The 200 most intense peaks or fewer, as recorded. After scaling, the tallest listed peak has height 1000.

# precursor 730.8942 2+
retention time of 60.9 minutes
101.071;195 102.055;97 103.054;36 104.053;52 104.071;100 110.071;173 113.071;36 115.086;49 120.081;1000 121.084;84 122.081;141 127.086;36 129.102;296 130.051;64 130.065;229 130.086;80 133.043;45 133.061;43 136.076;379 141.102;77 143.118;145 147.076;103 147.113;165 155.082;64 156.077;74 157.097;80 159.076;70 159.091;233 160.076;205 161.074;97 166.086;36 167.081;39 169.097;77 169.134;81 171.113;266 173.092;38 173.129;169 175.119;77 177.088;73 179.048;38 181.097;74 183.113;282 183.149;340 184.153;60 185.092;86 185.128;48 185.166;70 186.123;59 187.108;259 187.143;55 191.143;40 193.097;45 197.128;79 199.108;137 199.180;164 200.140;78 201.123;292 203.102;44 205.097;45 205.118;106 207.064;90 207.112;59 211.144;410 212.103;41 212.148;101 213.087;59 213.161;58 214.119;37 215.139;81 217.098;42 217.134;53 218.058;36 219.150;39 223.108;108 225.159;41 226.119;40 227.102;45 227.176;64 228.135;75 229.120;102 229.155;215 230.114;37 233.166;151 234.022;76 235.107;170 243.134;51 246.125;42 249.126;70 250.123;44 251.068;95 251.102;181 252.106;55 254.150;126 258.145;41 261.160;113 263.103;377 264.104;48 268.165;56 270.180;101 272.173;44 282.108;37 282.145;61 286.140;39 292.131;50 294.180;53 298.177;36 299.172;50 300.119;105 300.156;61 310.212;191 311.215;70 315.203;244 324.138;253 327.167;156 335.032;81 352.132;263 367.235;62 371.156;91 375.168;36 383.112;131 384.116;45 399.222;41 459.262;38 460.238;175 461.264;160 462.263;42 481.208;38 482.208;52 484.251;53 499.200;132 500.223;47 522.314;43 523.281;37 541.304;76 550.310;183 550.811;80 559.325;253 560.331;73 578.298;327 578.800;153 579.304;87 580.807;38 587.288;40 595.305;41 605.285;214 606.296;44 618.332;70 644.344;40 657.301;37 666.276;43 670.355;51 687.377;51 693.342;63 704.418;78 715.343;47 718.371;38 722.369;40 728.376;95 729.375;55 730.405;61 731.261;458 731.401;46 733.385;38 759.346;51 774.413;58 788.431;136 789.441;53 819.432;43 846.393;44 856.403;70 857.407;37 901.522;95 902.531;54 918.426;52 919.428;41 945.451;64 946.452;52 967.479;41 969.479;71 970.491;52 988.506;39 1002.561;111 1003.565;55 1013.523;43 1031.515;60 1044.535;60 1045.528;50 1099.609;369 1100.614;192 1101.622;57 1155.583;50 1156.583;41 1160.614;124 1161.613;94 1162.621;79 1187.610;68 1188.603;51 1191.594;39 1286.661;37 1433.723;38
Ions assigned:
| m/z | ion |
|---|---|
| 101.071 | imm(Q) |
| 120.081 | imm(F) |
| 121.084 | imm(F) iso1 |
| 129.102 | y1-H2O |
| 130.086 | y1-NH3 |
| 147.113 | y1 |
| 200.140 | y2-H2O |
| 201.123 | y2-NH3 |
| 235.107 | a2 |
| 263.103 | b2 |
| 264.104 | b2 iso1 |
| 298.177 | y3-NH3 |
| 315.203 | y3 |
| 327.167 | internal TQP |
| 541.304 | y10-H2O++ |
| 550.310 | y10++ |
| 550.811 | y10++ iso1 |
| 559.325 | y5 |
| 560.331 | y5 iso1 |
| 670.355 | y6-NH3 |
| 687.377 | y6 |
| 774.413 | b7 |
| 788.431 | y7 |
| 789.441 | y7 iso1 |
| 901.522 | y8 |
| 902.531 | y8 iso1 |
| 1002.561 | y9 |
| 1003.565 | y9 iso1 |
| 1099.609 | y10 |
| 1100.614 | y10 iso1 |
| 1101.622 | y10 iso2 |
Top candidate: FDVPTLTQPFPAK, secure
Calculated mass: 1459.7711 Da; Precursor mass error: +1.9 ppm; Measured neutral mass: 1459.774 Da

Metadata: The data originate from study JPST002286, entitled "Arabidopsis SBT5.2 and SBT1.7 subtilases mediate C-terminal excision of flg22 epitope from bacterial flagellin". Conditions of this sample: organism: Arabidopsis thaliana; strain: Columbia; material: leaf apoplastic fluid; genotype: wild type; extract: Lys-C/trypsin digest. Proteolytic enzyme: trypsin. The spectra come from Q Exactive, and fragmentation was by HCD.